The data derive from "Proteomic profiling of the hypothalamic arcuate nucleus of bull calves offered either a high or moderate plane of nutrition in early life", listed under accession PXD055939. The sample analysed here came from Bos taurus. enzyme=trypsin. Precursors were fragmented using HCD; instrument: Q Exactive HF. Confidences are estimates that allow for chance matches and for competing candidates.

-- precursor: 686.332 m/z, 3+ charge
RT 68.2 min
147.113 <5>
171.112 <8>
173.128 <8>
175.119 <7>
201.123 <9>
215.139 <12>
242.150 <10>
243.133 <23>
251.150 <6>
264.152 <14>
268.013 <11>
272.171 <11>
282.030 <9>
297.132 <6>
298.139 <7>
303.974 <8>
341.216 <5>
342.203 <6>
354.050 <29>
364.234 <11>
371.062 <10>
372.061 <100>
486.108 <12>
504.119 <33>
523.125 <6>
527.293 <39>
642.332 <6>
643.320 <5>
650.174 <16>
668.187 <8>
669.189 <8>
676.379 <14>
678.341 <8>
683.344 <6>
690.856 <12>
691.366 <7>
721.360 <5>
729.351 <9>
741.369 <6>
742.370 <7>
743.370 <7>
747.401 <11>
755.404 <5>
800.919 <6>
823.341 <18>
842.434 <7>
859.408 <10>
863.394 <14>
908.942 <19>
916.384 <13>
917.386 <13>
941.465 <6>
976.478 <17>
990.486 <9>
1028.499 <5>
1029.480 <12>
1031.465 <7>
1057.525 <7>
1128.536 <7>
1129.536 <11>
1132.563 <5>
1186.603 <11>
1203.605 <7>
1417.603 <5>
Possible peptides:
- GPEPDTVIGYSGEDLPSAPR, probability 0.90
Calculated mass: 2055.9749 Da | Matched intensity: 14% | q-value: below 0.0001 | Organism: Bos taurus | Residues the ladder does not order: G1-Y10, G12-E13, P16-A18
Fragment ions: y1 at 175.12, y2 at 272.17, y5 at 527.29, y5^2 at 264.15, y7 at 755.40, y9 at 941.47, y10 at 1028.50, b10 at 1029.48, b14 at 1417.60